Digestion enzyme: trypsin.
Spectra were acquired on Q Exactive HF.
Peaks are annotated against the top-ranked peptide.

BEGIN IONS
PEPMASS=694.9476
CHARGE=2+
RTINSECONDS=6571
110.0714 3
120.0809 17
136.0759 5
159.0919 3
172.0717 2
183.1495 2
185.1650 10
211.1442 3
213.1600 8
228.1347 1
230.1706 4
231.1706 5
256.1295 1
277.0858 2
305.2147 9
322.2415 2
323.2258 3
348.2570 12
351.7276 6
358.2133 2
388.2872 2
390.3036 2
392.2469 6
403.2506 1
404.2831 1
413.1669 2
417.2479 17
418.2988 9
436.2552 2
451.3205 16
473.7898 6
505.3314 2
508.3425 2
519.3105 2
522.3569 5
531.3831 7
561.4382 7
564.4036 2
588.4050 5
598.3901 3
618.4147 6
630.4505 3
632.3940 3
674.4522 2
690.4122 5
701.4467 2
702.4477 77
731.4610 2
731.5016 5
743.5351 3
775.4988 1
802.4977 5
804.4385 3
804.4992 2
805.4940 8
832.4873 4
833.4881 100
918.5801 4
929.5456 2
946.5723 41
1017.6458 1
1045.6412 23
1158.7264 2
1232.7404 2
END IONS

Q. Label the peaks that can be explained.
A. 172.0717 int. GN; 213.1600 y2-H2O; 231.1706 y2; 305.2147 whole tag; 390.3036 a1; 418.2988 b1; 531.3831 b2; 588.4050 b3; 674.4522 a4; 702.4477 b4; 805.4940 a5; 833.4881 b5; 918.5801 a6; 929.5456 b6-NH3; 946.5723 b6; 1017.6458 a7; 1045.6412 b7; 1158.7264 b8

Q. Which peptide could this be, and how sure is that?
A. [+304.2071]-LLGNMIVIVL
Estimated probability: 98%
Other candidates: -

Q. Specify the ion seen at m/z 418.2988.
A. Ion: b1. m/z: 418.2988. Corresponds to the first residue (L), charge 1+.

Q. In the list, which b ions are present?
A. b1, b2, b3, b4, b5, b6, b7 and b8.

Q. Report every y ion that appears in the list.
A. y2.

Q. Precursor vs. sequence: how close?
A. Since the calculated m/z is 694.9471, the error works out to +0.7 ppm.